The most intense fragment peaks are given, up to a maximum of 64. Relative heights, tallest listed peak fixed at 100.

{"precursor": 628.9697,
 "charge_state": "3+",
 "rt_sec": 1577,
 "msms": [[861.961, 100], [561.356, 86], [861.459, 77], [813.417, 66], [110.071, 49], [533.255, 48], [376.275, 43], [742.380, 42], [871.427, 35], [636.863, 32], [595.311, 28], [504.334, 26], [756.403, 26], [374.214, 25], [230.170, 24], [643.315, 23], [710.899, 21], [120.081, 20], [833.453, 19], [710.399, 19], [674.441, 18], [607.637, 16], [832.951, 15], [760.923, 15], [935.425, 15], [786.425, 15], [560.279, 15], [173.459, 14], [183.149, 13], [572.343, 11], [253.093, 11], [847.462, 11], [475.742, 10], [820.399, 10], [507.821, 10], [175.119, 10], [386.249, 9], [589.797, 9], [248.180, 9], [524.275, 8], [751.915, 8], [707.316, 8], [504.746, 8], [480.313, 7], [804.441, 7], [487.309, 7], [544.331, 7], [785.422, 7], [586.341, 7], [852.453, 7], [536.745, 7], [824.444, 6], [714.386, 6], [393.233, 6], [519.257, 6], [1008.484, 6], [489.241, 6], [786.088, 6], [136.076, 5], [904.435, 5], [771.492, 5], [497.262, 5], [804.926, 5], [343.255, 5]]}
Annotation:
y1 +R 175.12
y3 +AQ 374.21
y4 +D 489.24
y5 +A 560.28
y6 +M[Oxidation] 707.32
y7 +L 820.40
y8 +D 935.43
y9++ +H 536.75
b1 +[TMT6plex]-Y 393.23
b2 +M 524.28
b3 +A 595.31
b4 +F 742.38
b5 +A 813.42
b6++ +H 475.74
b7++ +D 533.26
b8++ +L 589.80
y6-CH4SO 643.32
y7-CH4SO 756.40
y8-CH4SO 871.43
y9-CH4SO 1008.48
y9-CH4SO++ 504.75
a4 714.39
a5 785.42
prec-CH4SO+++ 607.64
H immonium 110.07
F immonium 120.08
Y immonium 136.08
whole tag 230.17
Suggested sequence: [TMT6plex]-YMAFAHDLM[Oxidation]ADAQR (99%)
Modifications: a TMT 6/10/11-plex tag on the N-terminus and oxidation on M9
Molecular formula: C79[13C]4H126N21[15N]O24S2
Theoretical neutral mass: 1883.8861 Da
Precursor error: +0.6 ppm
Intensity explained: 45%
Cleavages seen: 12 of 13
Organism: Homo sapiens
Neutral mass: 1883.887 Da
Order not shown by the fragments: A12-Q13

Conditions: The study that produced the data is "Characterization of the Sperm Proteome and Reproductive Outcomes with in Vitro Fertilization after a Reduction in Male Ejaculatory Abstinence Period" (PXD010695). Source species: Homo sapiens. For digestion, trypsin was used. Recorded with HCD fragmentation (instrument: Orbitrap Fusion).